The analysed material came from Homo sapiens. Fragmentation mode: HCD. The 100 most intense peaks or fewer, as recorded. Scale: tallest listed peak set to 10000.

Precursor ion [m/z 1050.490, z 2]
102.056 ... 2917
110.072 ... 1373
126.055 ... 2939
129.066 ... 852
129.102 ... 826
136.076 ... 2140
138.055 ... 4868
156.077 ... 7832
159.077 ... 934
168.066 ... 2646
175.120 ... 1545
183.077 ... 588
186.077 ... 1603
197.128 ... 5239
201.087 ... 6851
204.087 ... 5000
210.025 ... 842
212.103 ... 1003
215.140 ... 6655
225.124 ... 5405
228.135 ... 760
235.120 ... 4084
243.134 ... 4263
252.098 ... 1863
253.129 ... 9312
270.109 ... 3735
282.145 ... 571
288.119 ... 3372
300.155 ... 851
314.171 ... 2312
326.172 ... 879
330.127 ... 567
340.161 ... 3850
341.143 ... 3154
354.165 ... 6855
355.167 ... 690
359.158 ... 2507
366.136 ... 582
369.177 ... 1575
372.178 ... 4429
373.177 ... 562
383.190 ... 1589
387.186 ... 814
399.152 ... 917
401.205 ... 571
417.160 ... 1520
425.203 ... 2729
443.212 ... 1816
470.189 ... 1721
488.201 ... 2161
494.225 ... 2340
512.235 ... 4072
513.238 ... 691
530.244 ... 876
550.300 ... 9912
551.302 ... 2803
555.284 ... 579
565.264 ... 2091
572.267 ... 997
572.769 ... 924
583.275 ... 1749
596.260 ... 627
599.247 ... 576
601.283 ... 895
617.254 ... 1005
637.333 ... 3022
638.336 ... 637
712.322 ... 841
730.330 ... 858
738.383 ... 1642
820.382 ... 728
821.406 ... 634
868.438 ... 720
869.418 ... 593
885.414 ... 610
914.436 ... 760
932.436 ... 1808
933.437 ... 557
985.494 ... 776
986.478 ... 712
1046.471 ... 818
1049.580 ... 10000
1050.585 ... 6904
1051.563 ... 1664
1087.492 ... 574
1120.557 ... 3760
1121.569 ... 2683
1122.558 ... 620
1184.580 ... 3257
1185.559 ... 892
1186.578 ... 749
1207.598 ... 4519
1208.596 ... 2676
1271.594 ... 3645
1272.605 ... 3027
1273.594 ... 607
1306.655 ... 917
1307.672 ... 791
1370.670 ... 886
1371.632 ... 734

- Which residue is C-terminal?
  Histidine [H].

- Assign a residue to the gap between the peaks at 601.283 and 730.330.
  The spacing comes out at 129.047. That corresponds to glutamate (E), residue mass 129.043.

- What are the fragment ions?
  y5+	550.300
y2+	253.129
y1+	156.077
b3-H2O+	354.165
int EA	201.087
a2+	215.140
b2-H2O+	225.124
y12-CH4SO+	1207.598
b3+	372.178
b2+	243.134
y2-H2O+	235.120
b5-H2O+	512.235
y3+	340.161
int EAS-H2O	270.109
y12+	1271.594
int EAS	288.119
y11+	1184.580
y12+ M+1	1272.605
y6+	637.333
a1+	102.056
y5+ M+1	551.302
b4-H2O+	425.203
y12-CH4SO+ M+1	1208.596
int EASA	359.158
int IEA	314.171
b4+	443.212
b6-H2O+	583.275
y7+	738.383
Imm-H	110.072
int AS	159.077
b6+	601.283
y13+	1370.670
b5+	530.244
b7+	730.330
int AEV	300.155
b7-H2O+	712.322
int SAEV	387.186
y16-H2O++	820.382
y9+	986.478
b5-H2O+ M+1	513.238
b3-H2O+ M+1	355.167
y6+ M+1	638.336
y8+	885.414
int EA-H2O	183.077
int AEV-H2O	282.145
int IEAS	401.205

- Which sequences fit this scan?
  EIEASAEVSPTTM[Oxidation]TSPISPH (99%)

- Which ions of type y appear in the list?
  y1, y2, y3, y5, y6, y7, y8, y9, y11, y12 and y13.

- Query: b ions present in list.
  b2, b3, b4, b5, b6 and b7.

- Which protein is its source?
  Acrosin-binding protein (ACRBP, Q8NEB7), residues 137 to 156.

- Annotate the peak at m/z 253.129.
  That's y2+ at m/z 253.129, in other words the last 2 residues (PH), charge 1+.